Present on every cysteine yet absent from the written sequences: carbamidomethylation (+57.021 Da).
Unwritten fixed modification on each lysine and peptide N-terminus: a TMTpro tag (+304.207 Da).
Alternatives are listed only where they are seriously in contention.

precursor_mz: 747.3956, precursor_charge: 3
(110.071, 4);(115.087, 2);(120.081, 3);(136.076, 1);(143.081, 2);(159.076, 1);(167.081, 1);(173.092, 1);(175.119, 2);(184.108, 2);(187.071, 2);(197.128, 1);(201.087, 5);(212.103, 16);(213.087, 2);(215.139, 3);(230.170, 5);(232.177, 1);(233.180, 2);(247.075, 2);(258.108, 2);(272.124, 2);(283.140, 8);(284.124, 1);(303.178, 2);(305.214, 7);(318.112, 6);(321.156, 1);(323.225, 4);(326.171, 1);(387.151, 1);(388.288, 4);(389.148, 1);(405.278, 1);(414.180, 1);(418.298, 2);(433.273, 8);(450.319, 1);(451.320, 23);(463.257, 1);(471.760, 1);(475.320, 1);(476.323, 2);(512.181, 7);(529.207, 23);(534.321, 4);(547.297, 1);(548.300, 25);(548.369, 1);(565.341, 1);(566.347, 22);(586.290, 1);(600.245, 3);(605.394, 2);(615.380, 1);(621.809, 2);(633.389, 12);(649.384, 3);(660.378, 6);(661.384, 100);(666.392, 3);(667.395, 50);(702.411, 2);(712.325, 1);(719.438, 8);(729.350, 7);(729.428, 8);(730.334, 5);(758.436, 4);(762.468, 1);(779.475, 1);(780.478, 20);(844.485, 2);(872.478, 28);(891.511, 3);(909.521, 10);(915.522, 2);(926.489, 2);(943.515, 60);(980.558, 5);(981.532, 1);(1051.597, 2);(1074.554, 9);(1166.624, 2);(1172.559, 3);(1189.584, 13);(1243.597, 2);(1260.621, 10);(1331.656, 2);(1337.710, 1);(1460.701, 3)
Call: QDLPNAMN(+0.98)AAEITDK, probability 0.99
Calculated monoisotopic mass: 2239.1651 Da
Mass error: -0.1 ppm
Cleavages seen: 14 of 14
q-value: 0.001
Precursor neutral mass: 2239.165 Da
Identified fragments:
| m/z | ion |
|---|---|
| 115.087 | internal AA-CO |
| 143.081 | internal AA |
| 159.076 | internal N(+0.98)A-CO |
| 173.092 | internal AE-CO |
| 184.108 | internal PN-CO |
| 187.071 | internal N(+0.98)A |
| 197.128 | internal IT-H2O |
| 201.087 | internal AE |
| 212.103 | internal PN |
| 215.139 | internal IT |
| 247.075 | internal MN(+0.98) |
| 258.108 | internal N(+0.98)AA |
| 272.124 | internal AAE |
| 283.140 | internal PNA |
| 305.214 | intact tag |
| 318.112 | internal AMN(+0.98) |
| 326.171 | internal DLP |
| 387.151 | internal N(+0.98)AAE |
| 389.148 | internal AMN(+0.98)A |
| 405.278 | a1 |
| 414.180 | internal PNAM |
| 433.273 | b1 |
| 451.320 | y1 |
| 529.207 | internal PNAMN(+0.98) |
| 548.300 | b2 |
| 566.347 | y2 |
| 600.245 | internal PNAMN(+0.98)A |
| 633.389 | a3 |
| 649.384 | y3-H2O |
| 661.384 | b3 |
| 667.395 | y3 |
| 758.436 | b4 |
| 762.468 | y4-H2O |
| 780.478 | y4 |
| 844.485 | a5 |
| 872.478 | b5 |
| 891.511 | y5-H2O |
| 909.521 | y5 |
| 915.522 | a6 |
| 926.489 | b6-NH3 |
| 943.515 | b6 |
| 980.558 | y6 |
| 1051.597 | y7 |
| 1074.554 | b7 |
| 1166.624 | y8 |
| 1172.559 | b8-NH3 |
| 1189.584 | b8 |
| 1243.597 | b9-NH3 |
| 1260.621 | b9 |
| 1331.656 | b10 |
| 1460.701 | b11 |

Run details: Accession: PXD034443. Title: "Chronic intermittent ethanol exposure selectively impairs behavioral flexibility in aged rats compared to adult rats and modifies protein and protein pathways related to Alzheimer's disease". Sample: Rattus norvegicus. Conditions of this sample: material: hippocampus; time: young adult (8 weeks old at start); tmt mix: ethanol gavage and water gavage rats; fraction: 15. Digestion enzyme: trypsin. The instrument used was Q Exactive HF.